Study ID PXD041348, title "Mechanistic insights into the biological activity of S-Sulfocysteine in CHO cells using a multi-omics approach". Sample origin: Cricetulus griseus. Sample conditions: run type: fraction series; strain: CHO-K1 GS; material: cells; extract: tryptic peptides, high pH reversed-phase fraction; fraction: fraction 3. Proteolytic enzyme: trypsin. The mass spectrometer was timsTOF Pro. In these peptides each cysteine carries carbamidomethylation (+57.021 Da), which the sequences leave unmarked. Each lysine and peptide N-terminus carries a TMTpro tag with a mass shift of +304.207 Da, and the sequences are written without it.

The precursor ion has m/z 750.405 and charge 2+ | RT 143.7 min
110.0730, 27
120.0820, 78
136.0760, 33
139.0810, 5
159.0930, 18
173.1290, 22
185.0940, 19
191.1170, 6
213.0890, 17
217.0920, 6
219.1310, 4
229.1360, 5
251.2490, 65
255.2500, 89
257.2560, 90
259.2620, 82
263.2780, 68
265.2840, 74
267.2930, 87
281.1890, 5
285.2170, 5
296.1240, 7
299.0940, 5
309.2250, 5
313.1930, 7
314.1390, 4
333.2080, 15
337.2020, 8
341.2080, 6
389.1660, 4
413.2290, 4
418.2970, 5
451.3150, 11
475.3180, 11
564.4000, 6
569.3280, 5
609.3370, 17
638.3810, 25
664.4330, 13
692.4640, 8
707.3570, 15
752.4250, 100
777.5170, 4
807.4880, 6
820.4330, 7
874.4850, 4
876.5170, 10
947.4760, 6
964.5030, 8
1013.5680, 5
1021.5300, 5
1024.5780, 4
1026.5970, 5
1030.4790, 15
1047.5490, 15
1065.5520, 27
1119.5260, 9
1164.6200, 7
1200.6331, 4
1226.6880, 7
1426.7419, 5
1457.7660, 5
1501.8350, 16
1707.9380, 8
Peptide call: IGYNPDTVAFV (prob. 99%)
Molecular formula: C64[13C]7H107N13[15N]2O20
Share of listed intensity explained: 25%
Bond coverage: 7 of 10
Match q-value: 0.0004
Measured neutral mass: 1498.795 Da
Termini: one end was not made by the enzyme
Peaks accounted for:
| m/z | ion |
|---|---|
| 418.2970 | b1+ |
| 475.3180 | b2+ |
| 638.3810 | b3+ |
| 752.4250 | b4+ |
| 964.5030 | b6+ |
| 1065.5520 | b7+ |
| 1164.6200 | b8+ |
| 947.4760 | b6-NH3+ |
| 1047.5490 | b7-H2O+ |
| 120.0820 | Imm-F |
| 136.0760 | Imm-Y |